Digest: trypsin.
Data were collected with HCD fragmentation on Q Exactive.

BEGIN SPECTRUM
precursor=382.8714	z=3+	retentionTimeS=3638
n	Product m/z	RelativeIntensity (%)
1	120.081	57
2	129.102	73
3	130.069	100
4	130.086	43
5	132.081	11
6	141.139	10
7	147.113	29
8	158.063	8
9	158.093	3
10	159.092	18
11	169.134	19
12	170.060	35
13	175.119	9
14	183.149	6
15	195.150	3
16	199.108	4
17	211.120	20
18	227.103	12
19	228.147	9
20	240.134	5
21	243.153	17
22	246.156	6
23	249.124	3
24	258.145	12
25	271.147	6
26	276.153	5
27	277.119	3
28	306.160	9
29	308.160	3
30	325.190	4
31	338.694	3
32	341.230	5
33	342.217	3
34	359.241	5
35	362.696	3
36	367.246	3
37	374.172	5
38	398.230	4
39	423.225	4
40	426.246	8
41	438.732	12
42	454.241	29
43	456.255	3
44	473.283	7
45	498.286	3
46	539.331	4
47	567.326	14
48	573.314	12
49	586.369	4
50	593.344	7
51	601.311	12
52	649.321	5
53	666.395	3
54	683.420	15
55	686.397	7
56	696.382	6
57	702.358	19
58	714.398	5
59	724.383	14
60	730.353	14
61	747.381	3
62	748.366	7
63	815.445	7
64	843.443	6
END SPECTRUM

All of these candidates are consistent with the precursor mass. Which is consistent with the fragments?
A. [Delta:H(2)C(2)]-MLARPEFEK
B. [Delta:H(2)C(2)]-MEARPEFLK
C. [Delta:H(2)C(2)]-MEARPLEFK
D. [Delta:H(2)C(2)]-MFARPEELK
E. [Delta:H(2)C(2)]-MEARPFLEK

Answer: A ([Delta:H(2)C(2)]-MLARPEFEK).

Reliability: highly likely
Ions assigned: 120.081 -> Imm-F, 129.102 -> y1-H2O, 130.069 -> a1, 130.086 -> y1-NH3, 147.113 -> y1, 158.063 -> b1, 243.153 -> a2, 258.145 -> y2-H2O, 271.147 -> b2, 276.153 -> y2, 341.230 -> int. LAR, 362.696 -> b6^2+, 374.172 -> int. PEF, 423.225 -> y3, 438.732 -> y7^2+, 454.241 -> int. ARPE, 498.286 -> b4, 649.321 -> y5, 696.382 -> a6, 724.383 -> b6